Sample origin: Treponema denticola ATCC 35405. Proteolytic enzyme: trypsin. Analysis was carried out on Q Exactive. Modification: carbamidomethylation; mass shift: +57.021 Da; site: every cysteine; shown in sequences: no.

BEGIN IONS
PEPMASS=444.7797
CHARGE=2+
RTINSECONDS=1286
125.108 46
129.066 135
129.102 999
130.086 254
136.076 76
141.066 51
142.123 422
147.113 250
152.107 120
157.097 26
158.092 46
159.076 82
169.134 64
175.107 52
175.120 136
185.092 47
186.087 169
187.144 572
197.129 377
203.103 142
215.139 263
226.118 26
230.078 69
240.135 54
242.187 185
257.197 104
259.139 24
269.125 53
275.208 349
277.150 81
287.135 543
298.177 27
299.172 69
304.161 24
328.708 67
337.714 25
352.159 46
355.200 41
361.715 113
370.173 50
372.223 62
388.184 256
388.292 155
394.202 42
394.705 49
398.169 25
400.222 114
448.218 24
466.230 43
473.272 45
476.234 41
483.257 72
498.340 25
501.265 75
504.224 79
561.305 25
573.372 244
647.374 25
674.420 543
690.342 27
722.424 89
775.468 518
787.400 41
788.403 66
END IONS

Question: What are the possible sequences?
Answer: ITTGQIKK, very high

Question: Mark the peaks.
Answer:
129.10: y1-18
130.09: y1-17
141.07: int. TG-18
147.11: y1
158.09: int. GQ-28
159.08: int. TG
175.11: int. TT-28
185.09: int. TT-18
186.09: int. GQ
187.14: a2
197.13: b2-18
203.10: int. TT
215.14: b2
242.19: int. IK
257.20: y2-18
269.13: int. TGQ-18
275.21: y2
287.14: int. TGQ
298.18: b3-18
299.17: int. GQI
328.71: y6-18^2
337.71: y6^2
355.20: b4-18
388.18: int. TTGQ
388.29: y3
400.22: int. TGQI
473.27: a5
483.26: b5-18
498.34: y4-18
501.27: b5
573.37: y5
674.42: y6
775.47: y7

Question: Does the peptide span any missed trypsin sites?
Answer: 1, located after K7.

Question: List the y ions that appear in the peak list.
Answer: y1, y2, y3, y5, y6 and y7.

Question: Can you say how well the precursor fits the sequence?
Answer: Calc. m/z 444.7793, error +0.9 ppm.